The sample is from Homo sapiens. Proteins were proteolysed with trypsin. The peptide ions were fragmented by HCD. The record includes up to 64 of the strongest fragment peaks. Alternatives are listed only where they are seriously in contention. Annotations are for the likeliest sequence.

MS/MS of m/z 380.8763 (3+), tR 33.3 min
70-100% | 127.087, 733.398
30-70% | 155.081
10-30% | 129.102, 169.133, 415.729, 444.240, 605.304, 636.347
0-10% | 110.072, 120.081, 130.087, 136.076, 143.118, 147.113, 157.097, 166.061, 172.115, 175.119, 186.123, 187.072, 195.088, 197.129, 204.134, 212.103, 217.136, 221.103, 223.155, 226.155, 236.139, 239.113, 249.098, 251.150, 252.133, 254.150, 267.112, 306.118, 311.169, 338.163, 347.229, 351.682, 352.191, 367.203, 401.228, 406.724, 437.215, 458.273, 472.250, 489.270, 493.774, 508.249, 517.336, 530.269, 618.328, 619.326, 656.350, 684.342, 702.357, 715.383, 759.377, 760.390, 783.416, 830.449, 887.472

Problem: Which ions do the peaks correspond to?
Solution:
Imm-F 120.081
a2 127.087
y1-H2O 129.102
y1-NH3 130.087
y1 147.113
b2 155.081
internal VG 157.097
internal PV-CO 169.133
y2-H2O 186.123
internal EG 187.072
internal PV 197.129
y2 204.134
a3 226.155
b3-H2O 236.139
internal GPP 252.133
b3 254.150
b4 311.169
y6^2 367.203
internal PFR 401.228
y7-H2O^2 406.724
y7^2 415.729
y8^2 444.240
y4-NH3 472.250
y9^2 493.774
internal PFRE 530.269
y5 636.347
internal PPFREG 684.342
y6-H2O 715.383
y6 733.398
y7 830.449
y8 887.472

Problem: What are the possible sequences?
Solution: GPVGPPFREGK - 0.99